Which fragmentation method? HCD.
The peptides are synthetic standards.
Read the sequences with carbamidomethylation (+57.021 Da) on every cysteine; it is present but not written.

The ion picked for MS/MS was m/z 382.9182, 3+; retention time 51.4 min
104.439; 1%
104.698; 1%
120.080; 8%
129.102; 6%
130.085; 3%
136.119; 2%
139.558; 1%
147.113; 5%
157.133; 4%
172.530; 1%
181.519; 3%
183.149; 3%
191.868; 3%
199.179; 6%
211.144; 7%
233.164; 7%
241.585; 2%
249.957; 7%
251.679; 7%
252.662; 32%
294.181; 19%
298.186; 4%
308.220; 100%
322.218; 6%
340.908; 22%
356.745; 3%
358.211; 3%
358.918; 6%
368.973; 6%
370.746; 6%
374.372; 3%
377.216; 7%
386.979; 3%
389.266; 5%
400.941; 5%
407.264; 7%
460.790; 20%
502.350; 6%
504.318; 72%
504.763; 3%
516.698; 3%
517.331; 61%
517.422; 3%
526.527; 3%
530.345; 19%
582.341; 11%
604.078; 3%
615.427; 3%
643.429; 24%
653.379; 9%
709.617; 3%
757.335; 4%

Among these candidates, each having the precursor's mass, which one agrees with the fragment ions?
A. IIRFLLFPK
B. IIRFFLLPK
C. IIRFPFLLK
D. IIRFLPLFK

D (IIRFLPLFK). b and y ions with a match: 8 for A, 4 for B, 4 for C and 11 for D.

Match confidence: 99%
Peak identities: [(147.11, "y1"), (294.18, "y2"), (407.26, "y3"), (504.32, "y4"), (252.66, "y4^2"), (460.79, "y7^2"), (517.33, "y8^2"), (530.35, "b4"), (643.43, "b5"), (322.22, "b5^2"), (370.75, "b6^2"), (129.10, "y1-H2O"), (130.09, "y1-NH3"), (199.18, "a2"), (502.35, "a4"), (183.15, "LP-CO internal"), (211.14, "LP internal"), (358.21, "FLP internal"), (120.08, "imm. F")]